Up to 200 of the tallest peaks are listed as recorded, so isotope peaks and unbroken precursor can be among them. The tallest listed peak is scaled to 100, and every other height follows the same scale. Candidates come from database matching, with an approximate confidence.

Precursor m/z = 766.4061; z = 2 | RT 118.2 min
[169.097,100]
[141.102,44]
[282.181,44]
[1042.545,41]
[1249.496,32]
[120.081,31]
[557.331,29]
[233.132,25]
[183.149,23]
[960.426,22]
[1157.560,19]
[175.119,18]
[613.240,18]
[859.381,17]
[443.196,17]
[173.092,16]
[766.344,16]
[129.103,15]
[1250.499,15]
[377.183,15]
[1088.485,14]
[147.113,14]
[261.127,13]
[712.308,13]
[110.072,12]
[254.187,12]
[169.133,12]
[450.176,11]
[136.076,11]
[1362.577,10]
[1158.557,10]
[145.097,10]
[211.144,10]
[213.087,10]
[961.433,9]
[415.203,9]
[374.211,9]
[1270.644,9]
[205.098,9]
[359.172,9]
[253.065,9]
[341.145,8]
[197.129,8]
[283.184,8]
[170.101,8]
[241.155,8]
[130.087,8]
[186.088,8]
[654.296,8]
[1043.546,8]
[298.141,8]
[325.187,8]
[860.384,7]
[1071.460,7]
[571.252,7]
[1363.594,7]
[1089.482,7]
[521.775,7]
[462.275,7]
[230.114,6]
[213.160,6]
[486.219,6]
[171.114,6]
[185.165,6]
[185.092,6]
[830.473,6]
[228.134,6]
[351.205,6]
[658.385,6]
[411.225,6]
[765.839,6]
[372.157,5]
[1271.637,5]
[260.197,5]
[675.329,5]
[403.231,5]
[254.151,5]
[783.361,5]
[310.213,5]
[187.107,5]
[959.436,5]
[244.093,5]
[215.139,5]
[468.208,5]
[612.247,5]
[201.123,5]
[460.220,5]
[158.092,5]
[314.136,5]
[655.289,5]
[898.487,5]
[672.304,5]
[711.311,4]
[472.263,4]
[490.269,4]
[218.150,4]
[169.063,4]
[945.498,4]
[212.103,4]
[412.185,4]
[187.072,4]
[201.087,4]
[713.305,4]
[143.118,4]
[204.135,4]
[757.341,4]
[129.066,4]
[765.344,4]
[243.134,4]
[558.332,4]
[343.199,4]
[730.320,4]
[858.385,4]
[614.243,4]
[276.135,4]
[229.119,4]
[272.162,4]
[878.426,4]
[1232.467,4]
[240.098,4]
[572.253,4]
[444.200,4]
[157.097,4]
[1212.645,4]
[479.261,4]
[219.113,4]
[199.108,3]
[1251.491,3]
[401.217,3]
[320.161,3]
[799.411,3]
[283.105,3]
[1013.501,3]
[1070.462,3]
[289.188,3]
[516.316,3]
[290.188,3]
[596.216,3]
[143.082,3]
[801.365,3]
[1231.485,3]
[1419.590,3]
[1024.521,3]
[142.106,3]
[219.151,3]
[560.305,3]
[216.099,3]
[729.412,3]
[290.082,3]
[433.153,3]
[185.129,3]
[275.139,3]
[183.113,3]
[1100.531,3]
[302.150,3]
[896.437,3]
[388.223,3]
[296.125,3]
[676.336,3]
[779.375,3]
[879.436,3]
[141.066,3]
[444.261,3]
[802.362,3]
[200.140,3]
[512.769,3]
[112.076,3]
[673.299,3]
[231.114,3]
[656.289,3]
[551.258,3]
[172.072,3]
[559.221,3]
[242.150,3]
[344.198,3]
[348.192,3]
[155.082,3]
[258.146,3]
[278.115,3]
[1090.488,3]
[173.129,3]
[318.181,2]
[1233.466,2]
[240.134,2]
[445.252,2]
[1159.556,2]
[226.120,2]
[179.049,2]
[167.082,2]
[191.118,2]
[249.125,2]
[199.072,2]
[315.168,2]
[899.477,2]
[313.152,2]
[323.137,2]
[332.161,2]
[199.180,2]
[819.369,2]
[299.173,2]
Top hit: TAFGLPDTATPAEIK
P(correct): 0.98
Alternative assignments: none close
Modified residues: none
Calculated mass: 1530.7930 Da
Error: +3.0 ppm
Share of listed intensity explained: 18%
Cleavages seen: 11 of 14
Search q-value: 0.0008
Source protein: DNA-directed RNA polymerase subunit (rpoa-1, G5ED21)
Location: 863-877
Taxon: Caenorhabditis elegans
Ion assignments:
1042.545	y10
120.081	Imm-F
557.331	y5
173.092	b2
129.103	y1-H2O
377.183	b4
147.113	y1
145.097	a2
359.172	b4-H2O
130.087	y1-NH3
1043.546	y10 M+1
521.775	y10++
462.275	a5
830.473	y8
658.385	y6
260.197	y2
472.263	b5-H2O
490.269	b5
945.498	y9
558.332	y5 M+1
1212.645	y12
320.161	b3
1024.521	y10-H2O
729.412	y7
302.150	b3-H2O
512.769	y10-H2O++
155.082	b2-H2O

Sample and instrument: The study covers Caenorhabditis elegans and Homo sapiens. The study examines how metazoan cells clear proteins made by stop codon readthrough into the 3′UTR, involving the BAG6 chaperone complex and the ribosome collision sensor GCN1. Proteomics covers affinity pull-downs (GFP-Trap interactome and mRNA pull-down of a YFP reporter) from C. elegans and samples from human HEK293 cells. The digesting enzyme was trypsin. Instrument and fragmentation method: Q Exactive HF, HCD.